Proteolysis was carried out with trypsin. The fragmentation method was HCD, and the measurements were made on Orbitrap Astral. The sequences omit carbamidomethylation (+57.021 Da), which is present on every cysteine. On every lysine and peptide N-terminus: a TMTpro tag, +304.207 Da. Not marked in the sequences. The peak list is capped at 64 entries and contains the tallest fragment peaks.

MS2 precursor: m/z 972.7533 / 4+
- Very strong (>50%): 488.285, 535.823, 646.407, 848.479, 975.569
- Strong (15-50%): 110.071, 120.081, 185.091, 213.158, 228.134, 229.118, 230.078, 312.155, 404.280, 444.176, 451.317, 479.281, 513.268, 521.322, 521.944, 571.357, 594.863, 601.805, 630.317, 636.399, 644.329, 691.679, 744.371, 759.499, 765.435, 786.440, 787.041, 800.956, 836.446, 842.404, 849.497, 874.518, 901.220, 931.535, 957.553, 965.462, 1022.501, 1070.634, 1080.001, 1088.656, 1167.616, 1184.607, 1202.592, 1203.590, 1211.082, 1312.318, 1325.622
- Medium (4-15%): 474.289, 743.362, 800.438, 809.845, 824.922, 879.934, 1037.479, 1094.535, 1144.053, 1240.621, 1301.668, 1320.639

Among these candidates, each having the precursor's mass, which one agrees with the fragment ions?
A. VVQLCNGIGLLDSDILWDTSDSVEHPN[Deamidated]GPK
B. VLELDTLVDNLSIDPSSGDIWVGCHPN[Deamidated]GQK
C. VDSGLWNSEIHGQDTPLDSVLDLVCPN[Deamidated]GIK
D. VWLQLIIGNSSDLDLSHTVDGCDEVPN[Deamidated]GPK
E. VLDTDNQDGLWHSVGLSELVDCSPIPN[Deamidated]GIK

Answer: B
Ion types: b and y; matched: 2 for A, 16 for B, 2 for C, 3 for D and 3 for E.

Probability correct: 95%
Interpreted peaks: 110.071 (immonium H) | 185.091 (PS internal) | 213.158 (LV internal) | 228.134 (NL internal) | 229.118 (LD internal) | 230.078 (DN internal) | 404.280 (b1) | 451.317 (y1) | 601.805 (y8++) | 636.399 (y3) | 646.407 (b3) | 744.371 (y10++) | 759.499 (b4) | 787.041 (y19+++) | 848.479 (y5) | 874.518 (b5) | 957.553 (b6-H2O) | 965.462 (y15-NH3++) | 975.569 (b6) | 1022.501 (y16++) | 1070.634 (b7-H2O) | 1080.001 (y17++) | 1088.656 (b7) | 1202.592 (y8) | 1203.590 (y8 M+1) | 1301.668 (y9)